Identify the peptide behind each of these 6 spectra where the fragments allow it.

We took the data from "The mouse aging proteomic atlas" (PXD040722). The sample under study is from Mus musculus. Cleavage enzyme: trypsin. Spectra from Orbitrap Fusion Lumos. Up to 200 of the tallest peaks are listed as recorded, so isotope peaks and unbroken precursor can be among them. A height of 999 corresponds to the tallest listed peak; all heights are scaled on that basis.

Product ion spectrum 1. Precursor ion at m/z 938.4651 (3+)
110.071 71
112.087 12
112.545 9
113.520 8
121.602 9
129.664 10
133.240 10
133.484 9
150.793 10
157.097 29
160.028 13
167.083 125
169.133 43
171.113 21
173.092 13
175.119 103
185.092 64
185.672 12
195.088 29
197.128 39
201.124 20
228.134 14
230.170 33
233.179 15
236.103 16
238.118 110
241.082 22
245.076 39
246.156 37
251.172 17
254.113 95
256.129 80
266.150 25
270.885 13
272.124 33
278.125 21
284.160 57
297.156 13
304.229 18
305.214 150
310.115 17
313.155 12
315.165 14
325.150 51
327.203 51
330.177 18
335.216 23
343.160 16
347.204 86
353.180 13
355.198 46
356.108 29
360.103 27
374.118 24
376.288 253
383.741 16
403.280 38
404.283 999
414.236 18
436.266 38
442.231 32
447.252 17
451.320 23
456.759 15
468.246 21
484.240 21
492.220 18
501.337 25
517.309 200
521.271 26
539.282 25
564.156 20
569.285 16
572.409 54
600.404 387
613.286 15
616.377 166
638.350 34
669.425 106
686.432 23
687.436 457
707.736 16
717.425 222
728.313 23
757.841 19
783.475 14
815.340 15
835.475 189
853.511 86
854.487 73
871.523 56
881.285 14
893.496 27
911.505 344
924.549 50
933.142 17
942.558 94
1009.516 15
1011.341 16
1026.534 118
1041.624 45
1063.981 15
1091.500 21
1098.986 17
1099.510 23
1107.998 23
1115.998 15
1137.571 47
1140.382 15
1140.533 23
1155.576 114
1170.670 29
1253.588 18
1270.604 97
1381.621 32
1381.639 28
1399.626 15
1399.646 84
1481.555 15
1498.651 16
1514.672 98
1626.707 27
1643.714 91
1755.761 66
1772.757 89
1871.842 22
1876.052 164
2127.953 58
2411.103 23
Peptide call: [TMTpro]-VPVSPSAVEEDEDEDGHTVVATAR - firm
Explained intensity: 79% | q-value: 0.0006 | Residues the ladder does not order: P5-S6, V20-A21
Annotation: 175.119 (y1), 246.156 (y2), 347.204 (y3), 517.309 (y5), 616.377 (y6), 717.425 (y7), 854.487 (y8), 911.505 (y9), 1026.534 (y10), 1155.576 (y11), 1270.604 (y12), 1399.646 (y13), 1514.672 (y14), 757.841 (y14++), 1643.714 (y15), 1772.757 (y16), 1871.842 (y17), 1063.981 (y20++), 404.283 (b1), 501.337 (b2), 600.404 (b3), 687.436 (b4), 871.523 (b6), 942.558 (b7), 1041.624 (b8), 1170.670 (b9), 1099.510 (b18++), 330.177 (y3-NH3), 893.496 (y9-H2O), 447.252 (y9-H2O++), 1137.571 (y11-H2O), 569.285 (y11-H2O++), 1381.639 (y13-H2O), 1098.986 (y21-NH3++), 669.425 (b4-H2O), 853.511 (b6-H2O), 924.549 (b7-H2O), 376.288 (a1), 572.409 (a3), 157.097 (internal-SP-CO), 167.083 (internal-SP-H2O), 169.133 (internal-PV-CO), 171.113 (internal-AV), 173.092 (internal-AT), 185.092 (internal-SP), 195.088 (internal-GH), 197.128 (internal-PV), 201.124 (internal-TV), 238.118 (internal-PSA-H2O), 245.076 (internal-ED), 254.113 (internal-SPS-H2O), 256.129 (internal-PSA), 266.150 (internal-PVS-H2O), 272.124 (internal-SPS), 284.160 (internal-PVS), 310.115 (internal-DGH), 343.160 (internal-SPSA), 355.198 (internal-PSAV), 356.108 (internal-EED-H2O), 360.103 (internal-DED), 374.118 (internal-EED), 468.246 (internal-PVSPS), 484.240 (internal-PSAVE), 539.282 (internal-PVSPSA), 613.286 (internal-PSAVEE), 110.071 (immonium H), 112.087 (immonium R-NH3), 305.214 (tag ion)

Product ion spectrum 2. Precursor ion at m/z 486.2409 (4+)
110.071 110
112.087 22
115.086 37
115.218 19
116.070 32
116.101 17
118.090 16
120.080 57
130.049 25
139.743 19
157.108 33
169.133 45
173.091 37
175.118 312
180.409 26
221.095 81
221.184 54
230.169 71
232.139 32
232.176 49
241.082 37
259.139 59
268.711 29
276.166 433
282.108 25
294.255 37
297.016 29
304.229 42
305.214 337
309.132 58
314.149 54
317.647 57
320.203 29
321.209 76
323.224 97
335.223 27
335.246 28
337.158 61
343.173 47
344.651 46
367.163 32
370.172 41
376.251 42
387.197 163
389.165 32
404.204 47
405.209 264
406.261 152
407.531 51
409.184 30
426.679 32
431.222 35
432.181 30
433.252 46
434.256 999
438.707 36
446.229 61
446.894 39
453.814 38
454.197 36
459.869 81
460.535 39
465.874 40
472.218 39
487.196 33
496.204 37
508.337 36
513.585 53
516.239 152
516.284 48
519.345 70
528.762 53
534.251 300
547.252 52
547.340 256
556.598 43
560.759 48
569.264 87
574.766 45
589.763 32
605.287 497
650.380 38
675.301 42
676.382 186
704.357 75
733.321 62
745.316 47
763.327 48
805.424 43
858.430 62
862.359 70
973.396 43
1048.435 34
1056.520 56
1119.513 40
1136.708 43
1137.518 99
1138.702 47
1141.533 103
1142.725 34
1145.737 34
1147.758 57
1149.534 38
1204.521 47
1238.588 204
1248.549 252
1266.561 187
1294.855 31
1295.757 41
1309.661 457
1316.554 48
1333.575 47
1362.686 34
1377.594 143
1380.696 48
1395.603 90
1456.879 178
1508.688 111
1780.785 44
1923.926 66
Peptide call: none found

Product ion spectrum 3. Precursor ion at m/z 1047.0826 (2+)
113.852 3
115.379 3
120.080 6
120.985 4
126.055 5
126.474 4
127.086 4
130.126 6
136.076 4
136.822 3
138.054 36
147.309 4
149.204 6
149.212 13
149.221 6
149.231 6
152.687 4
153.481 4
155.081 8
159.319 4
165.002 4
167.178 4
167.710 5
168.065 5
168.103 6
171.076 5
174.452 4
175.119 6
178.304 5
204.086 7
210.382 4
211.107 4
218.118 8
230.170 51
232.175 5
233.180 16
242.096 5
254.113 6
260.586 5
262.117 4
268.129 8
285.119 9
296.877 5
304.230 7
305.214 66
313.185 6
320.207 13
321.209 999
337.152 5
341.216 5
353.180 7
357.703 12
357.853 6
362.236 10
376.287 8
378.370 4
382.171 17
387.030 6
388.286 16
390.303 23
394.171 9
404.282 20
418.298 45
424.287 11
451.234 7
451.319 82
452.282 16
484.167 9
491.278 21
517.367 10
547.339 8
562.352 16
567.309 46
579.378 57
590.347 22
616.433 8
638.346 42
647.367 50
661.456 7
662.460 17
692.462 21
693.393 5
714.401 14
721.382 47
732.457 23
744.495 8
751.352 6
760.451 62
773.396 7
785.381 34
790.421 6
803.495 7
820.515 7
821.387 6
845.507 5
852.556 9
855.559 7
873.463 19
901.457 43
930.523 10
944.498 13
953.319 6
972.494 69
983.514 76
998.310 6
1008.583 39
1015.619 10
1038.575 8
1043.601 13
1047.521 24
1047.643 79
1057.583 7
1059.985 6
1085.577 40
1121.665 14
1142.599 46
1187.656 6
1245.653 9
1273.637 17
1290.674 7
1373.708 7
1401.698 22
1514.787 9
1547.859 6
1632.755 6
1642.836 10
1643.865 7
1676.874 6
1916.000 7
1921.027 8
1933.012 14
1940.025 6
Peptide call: [TMTpro]-IED[Dehydrated]EQALGMQLQK[TMTpro] - tentative; or [TMTpro]-IEDE[Dehydrated]QALGMQLQK[TMTpro] - speculative; or [TMTpro]-IE[Dehydrated]DEQALGMQLQK[TMTpro] - speculative
Annotation (first sequence): 451.319 (y1), 579.378 (y2), 692.462 (y3), 820.515 (y4), 1008.583 (y6), 1121.665 (y7), 418.298 (b1), 547.339 (b2), 773.396 (b4), 901.457 (b5), 972.494 (b6), 1085.577 (b7), 1142.599 (b8), 1273.637 (b9), 1401.698 (b10), 1514.787 (b11), 1642.836 (b12), 562.352 (y2-NH3), 803.495 (y4-NH3), 390.303 (a1), 873.463 (a5), 944.498 (a6), 1057.583 (a7), 1245.653 (a9), 1373.708 (a10), 1038.575 (precursor-NH3++), 313.185 (internal-QAL), 484.167 (internal-ED[Dehydrated]EQ), 305.214 (tag ion)

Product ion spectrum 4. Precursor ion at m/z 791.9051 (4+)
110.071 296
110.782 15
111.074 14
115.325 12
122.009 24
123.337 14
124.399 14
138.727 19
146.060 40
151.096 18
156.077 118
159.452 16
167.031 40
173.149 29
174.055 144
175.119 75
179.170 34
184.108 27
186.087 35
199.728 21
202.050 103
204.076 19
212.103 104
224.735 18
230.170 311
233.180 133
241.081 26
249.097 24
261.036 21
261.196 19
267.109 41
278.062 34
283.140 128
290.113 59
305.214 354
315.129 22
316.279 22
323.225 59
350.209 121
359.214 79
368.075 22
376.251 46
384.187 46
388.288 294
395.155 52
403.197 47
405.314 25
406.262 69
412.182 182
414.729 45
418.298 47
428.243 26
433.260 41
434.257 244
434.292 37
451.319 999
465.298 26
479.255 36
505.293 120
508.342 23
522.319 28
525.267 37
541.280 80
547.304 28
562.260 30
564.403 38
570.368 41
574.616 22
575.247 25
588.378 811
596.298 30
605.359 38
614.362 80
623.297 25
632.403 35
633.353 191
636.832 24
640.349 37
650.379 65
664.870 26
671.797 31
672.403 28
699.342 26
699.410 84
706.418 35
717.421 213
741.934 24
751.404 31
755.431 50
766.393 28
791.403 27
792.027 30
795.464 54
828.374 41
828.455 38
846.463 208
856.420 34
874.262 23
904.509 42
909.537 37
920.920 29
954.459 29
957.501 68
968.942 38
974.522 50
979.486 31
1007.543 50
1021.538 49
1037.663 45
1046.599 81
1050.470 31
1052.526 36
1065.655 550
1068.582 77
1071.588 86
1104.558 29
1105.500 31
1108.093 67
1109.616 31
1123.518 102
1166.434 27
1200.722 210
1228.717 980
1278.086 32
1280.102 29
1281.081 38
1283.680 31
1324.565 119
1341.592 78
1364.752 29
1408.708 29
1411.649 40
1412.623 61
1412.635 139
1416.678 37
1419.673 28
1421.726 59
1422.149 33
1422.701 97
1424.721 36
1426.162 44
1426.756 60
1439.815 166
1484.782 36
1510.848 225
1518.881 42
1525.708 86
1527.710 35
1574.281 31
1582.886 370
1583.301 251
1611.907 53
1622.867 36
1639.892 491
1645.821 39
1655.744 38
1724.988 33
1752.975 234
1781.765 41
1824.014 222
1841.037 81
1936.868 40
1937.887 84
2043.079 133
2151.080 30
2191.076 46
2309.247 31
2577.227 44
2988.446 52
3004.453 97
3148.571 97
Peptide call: [+304.2071]-EAQK[+304.2071]YPNAELAW[+31.9898]C[+45.9877]QEEHK[+304.2071] - tentative
Annotation: 451.319 (y1), 588.378 (y2), 717.421 (y3), 359.214 (y3++), 846.463 (y4), 974.522 (y5), 1123.518 (y6), 562.260 (y6++), 1341.592 (y7), 1412.623 (y8), 1525.708 (y9), 1936.868 (y13), 968.942 (y13++), 1050.470 (y14++), 434.257 (b1), 505.293 (b2), 633.353 (b3), 1065.655 (b4), 1228.717 (b5), 1439.815 (b7), 1510.848 (b8), 1639.892 (b9), 1752.975 (b10), 1824.014 (b11), 1021.538 (b12++), 2191.076 (b13), 2577.227 (b16), 434.292 (y1-NH3), 570.368 (y2-H2O), 699.410 (y3-H2O), 350.209 (y3-H2O++), 828.455 (y4-H2O), 414.729 (y4-H2O++), 957.501 (y5-NH3), 479.255 (y5-NH3++), 1105.500 (y6-H2O), 1324.565 (y7-NH3), 1622.867 (b9-NH3), 1280.102 (b16-H2O++), 406.262 (a1), 605.359 (a3), 1037.663 (a4), 1200.722 (a5), 1611.907 (a9), 1724.988 (a10), 184.108 (internal-PN-CO), 186.087 (internal-NA), 212.103 (internal-PN), 249.097 (internal-EH-H2O), 267.109 (internal-EH), 278.062 (internal-C[+45.9877]Q), 283.140 (internal-PNA), 290.113 (internal-AW[+31.9898]), 315.129 (internal-NAE), 368.075 (internal-W[+31.9898]C[+45.9877]), 403.197 (internal-LAW[+31.9898]), 412.182 (internal-PNAE), 525.267 (internal-PNAEL), 632.403 (internal-AQK[+304.2071]), 795.464 (internal-AQK[+304.2071]Y), 110.071 (immonium H), 305.214 (tag ion), 111.074 (immonium H isotope), 1937.887 (y13 isotope)

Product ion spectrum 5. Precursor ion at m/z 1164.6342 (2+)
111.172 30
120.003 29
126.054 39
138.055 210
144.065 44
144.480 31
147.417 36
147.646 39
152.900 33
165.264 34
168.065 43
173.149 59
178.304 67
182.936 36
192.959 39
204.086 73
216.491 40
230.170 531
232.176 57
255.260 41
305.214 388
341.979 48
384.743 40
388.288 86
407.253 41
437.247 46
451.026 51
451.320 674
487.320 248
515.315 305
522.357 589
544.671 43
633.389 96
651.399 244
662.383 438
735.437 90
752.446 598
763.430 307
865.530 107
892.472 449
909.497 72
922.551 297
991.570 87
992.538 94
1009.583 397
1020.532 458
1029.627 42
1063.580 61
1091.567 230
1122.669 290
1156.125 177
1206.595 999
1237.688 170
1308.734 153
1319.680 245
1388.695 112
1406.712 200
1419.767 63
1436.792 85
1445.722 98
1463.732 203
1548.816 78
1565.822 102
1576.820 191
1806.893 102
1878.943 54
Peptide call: [TMTpro]-E[Dehydrated]VFTEQADLSGITEAK[TMTpro] - good
Explained intensity: 82% | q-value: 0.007 | Residues the ladder does not order: E1-V2
Annotation: 451.320 (y1), 522.357 (y2), 651.399 (y3), 752.446 (y4), 865.530 (y5), 922.551 (y6), 1009.583 (y7), 1122.669 (y8), 1237.688 (y9), 1308.734 (y10), 1436.792 (y11), 1565.822 (y12), 515.315 (b2), 662.383 (b3), 763.430 (b4), 892.472 (b5), 1020.532 (b6), 1091.567 (b7), 1206.595 (b8), 1319.680 (b9), 1406.712 (b10), 1463.732 (b11), 1576.820 (b12), 1806.893 (b14), 633.389 (y3-H2O), 991.570 (y7-H2O), 1419.767 (y11-NH3), 1548.816 (y12-NH3), 1388.695 (b10-H2O), 1445.722 (b11-H2O), 487.320 (a2), 735.437 (a4), 992.538 (a6), 1063.580 (a7), 1156.125 (precursor-NH3++), 305.214 (tag ion)

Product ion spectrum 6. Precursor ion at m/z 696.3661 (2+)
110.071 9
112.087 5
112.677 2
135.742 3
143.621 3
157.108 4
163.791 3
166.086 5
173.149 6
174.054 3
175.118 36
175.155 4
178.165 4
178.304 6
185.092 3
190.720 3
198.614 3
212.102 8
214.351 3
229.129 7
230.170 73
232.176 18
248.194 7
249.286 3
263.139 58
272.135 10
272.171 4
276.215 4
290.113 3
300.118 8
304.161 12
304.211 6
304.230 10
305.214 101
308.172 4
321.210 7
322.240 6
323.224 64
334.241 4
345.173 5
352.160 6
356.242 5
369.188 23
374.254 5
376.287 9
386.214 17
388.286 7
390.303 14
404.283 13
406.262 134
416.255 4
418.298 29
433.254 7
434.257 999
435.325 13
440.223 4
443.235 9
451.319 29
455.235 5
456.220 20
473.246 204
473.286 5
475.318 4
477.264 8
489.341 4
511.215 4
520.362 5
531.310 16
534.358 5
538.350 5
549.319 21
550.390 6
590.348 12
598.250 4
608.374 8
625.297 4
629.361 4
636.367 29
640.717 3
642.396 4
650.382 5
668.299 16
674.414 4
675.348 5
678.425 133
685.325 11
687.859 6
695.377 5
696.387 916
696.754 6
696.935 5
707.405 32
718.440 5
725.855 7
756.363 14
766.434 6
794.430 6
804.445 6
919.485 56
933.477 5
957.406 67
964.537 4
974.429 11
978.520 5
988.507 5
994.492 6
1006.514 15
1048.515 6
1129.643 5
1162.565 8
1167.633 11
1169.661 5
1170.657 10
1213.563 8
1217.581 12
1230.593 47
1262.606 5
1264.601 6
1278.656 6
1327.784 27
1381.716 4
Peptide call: [TMTpro]-LW[Dioxidation]APDSPNR - good
Explained intensity: 20% | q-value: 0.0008 | Residues the ladder does not order: P4-D5, P7-N8
Annotation: 175.118 (y1), 386.214 (y3), 473.246 (y4), 685.325 (y6), 756.363 (y7), 974.429 (y8), 418.298 (b1), 636.367 (b2), 707.405 (b3), 919.485 (b5), 1006.514 (b6), 157.108 (y1-H2O), 272.135 (y2-NH3), 369.188 (y3-NH3), 455.235 (y4-H2O), 456.220 (y4-NH3), 668.299 (y6-NH3), 957.406 (y8-NH3), 988.507 (b6-H2O), 390.303 (a1), 608.374 (a2), 978.520 (a6), 300.118 (internal-PDS), 511.215 (internal-PDSPN), 112.087 (immonium R-NH3), 305.214 (tag ion)